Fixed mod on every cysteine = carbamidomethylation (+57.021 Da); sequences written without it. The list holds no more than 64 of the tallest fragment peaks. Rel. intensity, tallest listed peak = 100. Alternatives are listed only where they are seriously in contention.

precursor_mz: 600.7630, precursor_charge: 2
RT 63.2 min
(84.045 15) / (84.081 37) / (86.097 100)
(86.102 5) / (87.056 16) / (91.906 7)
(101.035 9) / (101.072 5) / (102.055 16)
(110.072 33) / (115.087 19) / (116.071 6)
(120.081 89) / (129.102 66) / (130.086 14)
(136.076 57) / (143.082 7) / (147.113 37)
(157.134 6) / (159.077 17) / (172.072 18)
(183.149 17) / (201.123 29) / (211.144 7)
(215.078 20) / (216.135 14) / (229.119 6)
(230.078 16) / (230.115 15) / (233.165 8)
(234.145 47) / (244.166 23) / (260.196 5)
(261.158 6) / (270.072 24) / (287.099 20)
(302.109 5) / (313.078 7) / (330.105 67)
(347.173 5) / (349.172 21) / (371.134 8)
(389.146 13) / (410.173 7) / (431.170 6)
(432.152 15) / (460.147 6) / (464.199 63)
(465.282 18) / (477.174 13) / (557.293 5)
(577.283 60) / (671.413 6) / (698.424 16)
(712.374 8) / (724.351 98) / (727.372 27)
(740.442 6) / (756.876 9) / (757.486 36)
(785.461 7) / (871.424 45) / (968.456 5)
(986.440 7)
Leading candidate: (+43.01)-GNDFFIDDSK
Confidence: 99%
Next best: none close
Molecular formula: C52H73N13O20
Calculated mass: 1199.5095 Da
Precursor mass error: +1.6 ppm
From protein: Nucleosome-remodeling factor subunit BPTF (BPTF, Q12830)
Protein positions: 1336-1345
Measured neutral mass: 1199.511 Da
Order taken from the database: none
Assignments: 147.11: y1 | 234.15: y2 | 349.17: y3 | 464.20: y4 | 577.28: y5 | 724.35: y6 | 871.42: y7 | 986.44: y8 | 101.04: b1 | 215.08: b2 | 330.11: b3 | 477.17: b4 | 129.10: y1-18 | 130.09: y1-17 | 216.14: y2-18 | 313.08: b3-17 | 460.15: b4-17 | 302.11: a3 | 201.12: int. ID-28 | 229.12: int. ID | 230.08: int. ND | 233.17: int. FI-28 | 261.16: int. FI | 410.17: int. DFF | 84.08: immonium K-17 | 86.10: immonium L/I | 87.06: immonium N | 120.08: immonium F

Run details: Source organism: Homo sapiens. Recorded for this sample: strain: U2OS; treatment: hydroxyurea; time: 2 h; extract: His10-SUMO-2 conjugate purification (denaturing). Digested with trypsin. Ion dissociation was performed by HCD.